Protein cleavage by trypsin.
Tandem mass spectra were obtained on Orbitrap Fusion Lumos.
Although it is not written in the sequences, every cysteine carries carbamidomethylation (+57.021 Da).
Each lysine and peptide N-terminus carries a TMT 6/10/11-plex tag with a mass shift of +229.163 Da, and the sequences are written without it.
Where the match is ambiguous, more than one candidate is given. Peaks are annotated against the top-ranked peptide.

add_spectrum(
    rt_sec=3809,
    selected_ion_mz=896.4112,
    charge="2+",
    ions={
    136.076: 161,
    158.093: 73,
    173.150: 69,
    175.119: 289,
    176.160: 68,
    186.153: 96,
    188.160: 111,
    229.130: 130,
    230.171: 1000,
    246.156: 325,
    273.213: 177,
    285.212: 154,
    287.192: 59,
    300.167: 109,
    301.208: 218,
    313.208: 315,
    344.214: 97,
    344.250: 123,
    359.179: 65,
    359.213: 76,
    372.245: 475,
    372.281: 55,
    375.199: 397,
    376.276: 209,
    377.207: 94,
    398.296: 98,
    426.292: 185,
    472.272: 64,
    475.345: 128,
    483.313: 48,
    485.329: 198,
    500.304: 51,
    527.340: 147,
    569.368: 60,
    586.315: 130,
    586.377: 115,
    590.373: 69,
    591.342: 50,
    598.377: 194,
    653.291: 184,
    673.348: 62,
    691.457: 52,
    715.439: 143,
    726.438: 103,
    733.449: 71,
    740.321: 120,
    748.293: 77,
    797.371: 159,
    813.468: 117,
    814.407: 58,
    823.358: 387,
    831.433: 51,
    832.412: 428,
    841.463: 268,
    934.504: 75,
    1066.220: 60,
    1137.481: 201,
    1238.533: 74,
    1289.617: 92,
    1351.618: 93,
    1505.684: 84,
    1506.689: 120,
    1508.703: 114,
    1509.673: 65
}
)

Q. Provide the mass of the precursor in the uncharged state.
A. Subtract 1.00728 from the m/z and multiply the result by 2: 1790.808 Da.

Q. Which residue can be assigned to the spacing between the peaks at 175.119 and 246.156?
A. The two peaks differ by 71.037; this matches alanine (A), residue mass 71.037.

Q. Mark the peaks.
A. [(136.076, "Imm-Y"), (158.093, "y1-NH3"), (175.119, "y1"), (229.130, "y2-NH3"), (230.171, "whole tag"), (246.156, "y2"), (375.199, "y3"), (377.207, "b1"), (426.292, "b2-CH4SO"), (527.340, "b3-CH4SO"), (591.342, "b3"), (598.377, "b4-CH4SO"), (653.291, "y5"), (726.438, "b5-CH4SO"), (740.321, "y6"), (823.358, "y7-CH4SO"), (841.463, "b6-CH4SO"), (1137.481, "y10-CH4SO"), (1238.533, "y11-CH4SO"), (1351.618, "y12-CH4SO")]

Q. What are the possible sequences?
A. M[Oxidation]LTAQDM[Oxidation]SYDEAR (prob. 99%)
Apparently also in the isolation window: NQNSWGTGEDVK (2+), giving y1 376.276, b2 472.272, y2 475.345, b3 586.315, y3 590.373, b4 673.348, y7 934.504